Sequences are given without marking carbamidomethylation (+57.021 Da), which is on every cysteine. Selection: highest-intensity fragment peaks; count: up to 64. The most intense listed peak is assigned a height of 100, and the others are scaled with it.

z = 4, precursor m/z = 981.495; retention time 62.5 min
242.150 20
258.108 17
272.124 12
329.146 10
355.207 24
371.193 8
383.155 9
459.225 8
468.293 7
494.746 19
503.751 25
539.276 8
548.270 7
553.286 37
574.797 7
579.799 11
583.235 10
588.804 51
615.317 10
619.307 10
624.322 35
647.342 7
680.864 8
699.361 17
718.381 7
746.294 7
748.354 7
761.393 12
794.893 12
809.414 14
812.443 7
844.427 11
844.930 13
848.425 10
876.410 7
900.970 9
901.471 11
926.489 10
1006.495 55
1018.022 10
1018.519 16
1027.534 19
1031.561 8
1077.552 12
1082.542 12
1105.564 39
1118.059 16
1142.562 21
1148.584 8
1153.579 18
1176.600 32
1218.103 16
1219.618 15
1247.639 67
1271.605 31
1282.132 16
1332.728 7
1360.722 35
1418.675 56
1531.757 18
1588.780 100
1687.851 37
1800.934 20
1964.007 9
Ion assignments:
ion	m/z
y3	355.207
y4	468.293
y6	699.361
y7	812.443
y8	926.489
y9	1027.534
y10	1142.562
y11	1271.605
y12	1418.675
y13	1531.757
y14	1588.780
y14^2	794.893
y15	1687.851
y15^2	844.427
y16	1800.934
y16^2	900.970
y17	1964.007
y18^2	1018.022
y19^2	1082.542
y20^2	1118.059
y21^2	1153.579
y22^2	1218.103
y23^2	1282.132
b6	761.393
b7	848.425
b9	1006.495
b9^2	503.751
b10	1105.564
b10^2	553.286
b11	1176.600
b11^2	588.804
b12	1247.639
b12^2	624.322
b13	1360.722
b13^2	680.864
b15^2	809.414
b16^2	844.930
b8-H2O^2	459.225
b9-H2O^2	494.746
b11-H2O^2	579.799
a13	1332.728
int. LQ	242.150
int. QE	258.108
int. EAA	272.124
int. QEA	329.146
int. LQE	371.193
y16^2 13C	901.471
y18^2 13C	1018.519
Suggested sequence: TDLRFQSSAVAALQEAAEAYLVGLFEDTNLCAIHAK (99%)
PTMs: only the fixed ones
Theoretical neutral mass: 3921.9571 Da
Explained intensity: 88%
Bonds covered: 26 of 35
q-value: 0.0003
Order not shown by the fragments: T1-Q6, S8-A9, C31-A32, H34-K36

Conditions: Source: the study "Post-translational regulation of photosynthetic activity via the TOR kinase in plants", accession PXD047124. Material from Nicotiana benthamiana was analysed. Sample details: material: leaf; treatment: vehicle (DMSO). Proteins were proteolysed with trypsin. These are HCD spectra acquired on Q Exactive.